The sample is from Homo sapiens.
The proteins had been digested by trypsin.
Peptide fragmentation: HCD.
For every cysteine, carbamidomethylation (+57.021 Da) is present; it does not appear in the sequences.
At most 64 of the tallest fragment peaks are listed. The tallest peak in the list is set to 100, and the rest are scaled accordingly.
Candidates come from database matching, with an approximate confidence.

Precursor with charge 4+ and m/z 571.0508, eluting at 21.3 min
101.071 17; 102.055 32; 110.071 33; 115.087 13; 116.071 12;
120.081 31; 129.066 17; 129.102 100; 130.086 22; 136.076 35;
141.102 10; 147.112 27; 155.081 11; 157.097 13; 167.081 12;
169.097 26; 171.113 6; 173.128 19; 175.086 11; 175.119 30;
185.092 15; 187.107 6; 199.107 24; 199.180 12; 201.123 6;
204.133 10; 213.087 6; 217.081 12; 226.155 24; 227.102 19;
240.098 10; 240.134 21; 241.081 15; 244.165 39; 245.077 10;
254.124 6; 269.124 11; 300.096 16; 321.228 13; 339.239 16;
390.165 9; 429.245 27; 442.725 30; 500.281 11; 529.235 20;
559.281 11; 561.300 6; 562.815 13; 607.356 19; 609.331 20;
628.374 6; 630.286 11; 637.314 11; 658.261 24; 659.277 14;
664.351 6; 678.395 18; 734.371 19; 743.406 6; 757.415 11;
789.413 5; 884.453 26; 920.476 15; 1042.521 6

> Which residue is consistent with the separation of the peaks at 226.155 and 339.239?
Measured gap 113.084 versus residue mass 113.084: a match to leucine or isoleucine (L/I).

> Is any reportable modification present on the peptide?
No, none to report.

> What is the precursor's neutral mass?
The neutral mass is 2280.174 Da, from (m/z − 1.00728) × 4.

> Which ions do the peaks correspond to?
147.112 is y1 +K, 204.133 is y2 +G, 429.245 is y4 +PQ, 500.281 is y5 +A, 628.374 is y6 +K, 757.415 is y7 +E, 920.476 is y8 +Y, 609.331 is y11^2 +PSL, 226.155 is b2 +KP, 339.239 is b3 +L, 607.356 is b6 +PGN, 678.395 is b7 +A, 129.102 is y1-18, 130.086 is y1-17, 187.107 is y2-17, 664.351 is y12-18^2, 321.228 is b3-18, 789.413 is b8-18, 269.124 is internal PGN, 101.071 is imm. Q, 102.055 is imm. E, 136.076 is imm. Y

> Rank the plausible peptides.
KPLPGNAEEQPSLYEKAPQGK (very strong, 99%)

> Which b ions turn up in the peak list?
b2, b3, b6 and b7.

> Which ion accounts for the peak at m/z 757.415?
For m/z 757.415, the assignment is y7: the last 7 residues (EKAPQGK), charge 1+.

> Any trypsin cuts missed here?
1 in total, after K16.